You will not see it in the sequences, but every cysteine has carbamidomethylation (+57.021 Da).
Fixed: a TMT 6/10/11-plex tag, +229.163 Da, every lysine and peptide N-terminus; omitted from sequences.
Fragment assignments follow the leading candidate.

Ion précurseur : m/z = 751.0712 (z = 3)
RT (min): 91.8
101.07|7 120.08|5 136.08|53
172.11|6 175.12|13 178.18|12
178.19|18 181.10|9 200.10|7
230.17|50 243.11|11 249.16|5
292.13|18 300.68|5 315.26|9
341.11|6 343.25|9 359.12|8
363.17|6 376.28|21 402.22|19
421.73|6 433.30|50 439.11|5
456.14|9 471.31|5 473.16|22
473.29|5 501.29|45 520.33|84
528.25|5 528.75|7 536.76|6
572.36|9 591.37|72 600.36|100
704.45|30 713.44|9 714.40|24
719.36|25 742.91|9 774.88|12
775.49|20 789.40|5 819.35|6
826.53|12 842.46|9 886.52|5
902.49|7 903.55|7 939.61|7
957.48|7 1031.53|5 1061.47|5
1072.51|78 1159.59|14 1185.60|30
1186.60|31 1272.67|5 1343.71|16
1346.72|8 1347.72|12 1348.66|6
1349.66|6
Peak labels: 376.28 = y1 +K, 433.30 = y2 +G, 520.33 = y3 +S, 591.37 = y4 +A, 704.45 = y5 +L, 775.49 = y6 +A, 903.55 = y7 +Q, 402.22 = b2 +GD, 501.29 = b3 +V, 600.36 = b4 +V, 714.40 = b5 +N, 842.46 = b6 +Q, 957.48 = b7 +D, 1072.51 = b8 +D, 1185.60 = b9 +L, 1348.66 = b10 +Y, 886.52 = y7-NH3, 473.29 = a3, 572.36 = a4, 172.11 = int(QA-CO), 200.10 = int(QA), 243.11 = int(NQ), 292.13 = int(YQ), 359.12 = int(QDD), 363.17 = int(YQA), 473.16 = int(NQDD), 101.07 = imm(Q), 136.08 = imm(Y), 230.17 = whole tag, 1186.60 = b9 isotope, 1349.66 = b10 isotope
Suggested sequence: GDVVNQDDLYQALASGK
Certainty: 0.99
Modified residues: only the fixed ones
Chemical formula: C92[13C]8H161N23[15N]2O33
Share of listed intensity explained: 75%
Bonds covered: 15 of 16
Source protein: Glyoxylate reductase/hydroxypyruvate reductase (GRHPR, Q9UBQ7)
Residues: 246-262
Order taken from the database: G1-D2

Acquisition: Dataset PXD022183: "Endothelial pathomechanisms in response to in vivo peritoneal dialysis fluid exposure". Species sampled: Homo sapiens. The digesting enzyme was trypsin. Spectra from Q Exactive, fragmentation method HCD.